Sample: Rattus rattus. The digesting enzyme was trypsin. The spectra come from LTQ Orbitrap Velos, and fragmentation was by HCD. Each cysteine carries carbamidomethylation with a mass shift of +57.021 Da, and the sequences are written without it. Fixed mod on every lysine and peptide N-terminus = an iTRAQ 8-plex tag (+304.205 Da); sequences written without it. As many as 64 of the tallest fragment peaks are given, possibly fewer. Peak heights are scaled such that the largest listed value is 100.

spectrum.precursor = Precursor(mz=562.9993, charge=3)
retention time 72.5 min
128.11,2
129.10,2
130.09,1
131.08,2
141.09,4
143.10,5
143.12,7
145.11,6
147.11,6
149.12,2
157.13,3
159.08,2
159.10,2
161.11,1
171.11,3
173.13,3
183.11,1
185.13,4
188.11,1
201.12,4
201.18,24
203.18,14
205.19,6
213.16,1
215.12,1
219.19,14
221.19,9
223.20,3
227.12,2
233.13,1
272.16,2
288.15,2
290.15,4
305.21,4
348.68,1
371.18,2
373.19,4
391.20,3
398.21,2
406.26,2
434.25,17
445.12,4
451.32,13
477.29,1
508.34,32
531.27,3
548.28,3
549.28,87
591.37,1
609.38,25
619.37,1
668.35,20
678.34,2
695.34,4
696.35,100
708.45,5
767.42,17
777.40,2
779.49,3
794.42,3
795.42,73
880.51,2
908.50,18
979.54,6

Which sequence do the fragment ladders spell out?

For precursor m/z 562.9993 and charge 3+: neutral mass 1685.976 Da.

y series, C-terminal end first, starting from the mass of water plus a proton (19.018):
y1 451.32: +432.30 = K(+304.21)
y2 508.34: +57.02 = G
y3 609.38: +101.04 = T
y4 708.45: +99.07 = V
y5 779.49: +71.04 = A
The whole peptide (MH+) lies 907.49 above the last y ion, matching unidentified residues

b-ion ladder, read starting at the N-terminus, from a single proton (1.007):
b1 434.25: +433.24 = E with the terminal +304.21
b2 549.28: +115.03 = D
b3 696.35: +147.07 = F
b4 795.42: +99.07 = V
b5 908.50: +113.08 = L/I
b6 979.54: +71.04 = A

The sequence assigned to this spectrum is EDFVLAVTGK, and its computed mass is 1685.981 Da. Note that the steps do not separate L from I.

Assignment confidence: 0.99
Explained peaks:
131.08: int(TG-CO)
143.12: int(AV-CO)
157.13: int(LA-CO)
159.08: int(TG)
171.11: int(AV)
173.13: int(VT-CO)
183.11: int(VT-H2O)
185.13: int(LA)
201.12: int(VT)
213.16: int(VL)
272.16: int(AVT)
305.21: whole tag
406.26: a(1)
434.25: b(1)
451.32: y(1)
508.34: y(2)
531.27: b(2)-H2O
549.28: b(2)
591.37: y(3)-H2O
609.38: y(3)
668.35: a(3)
678.34: b(3)-H2O
696.35: b(3)
708.45: y(4)
767.42: a(4)
777.40: b(4)-H2O
779.49: y(5)
795.42: b(4)
880.51: a(5)
908.50: b(5)
979.54: b(6)